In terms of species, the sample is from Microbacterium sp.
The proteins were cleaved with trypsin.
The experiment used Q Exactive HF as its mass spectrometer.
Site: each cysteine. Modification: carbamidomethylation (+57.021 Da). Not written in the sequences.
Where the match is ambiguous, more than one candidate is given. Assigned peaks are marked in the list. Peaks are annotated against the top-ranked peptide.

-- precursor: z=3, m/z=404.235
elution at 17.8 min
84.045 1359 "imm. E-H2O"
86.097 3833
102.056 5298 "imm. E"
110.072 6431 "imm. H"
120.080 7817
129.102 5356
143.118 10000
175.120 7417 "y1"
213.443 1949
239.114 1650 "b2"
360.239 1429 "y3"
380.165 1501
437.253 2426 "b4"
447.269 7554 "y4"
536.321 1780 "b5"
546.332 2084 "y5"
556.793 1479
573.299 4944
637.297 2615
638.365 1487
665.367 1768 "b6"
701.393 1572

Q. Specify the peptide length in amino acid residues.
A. Length: 11 residues.

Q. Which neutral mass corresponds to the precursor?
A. Neutral mass: 1209.683 Da; formula: (m/z − 1.00728) × 3.

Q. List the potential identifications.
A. HTVVVEVSGKR
Reliability: high, 99%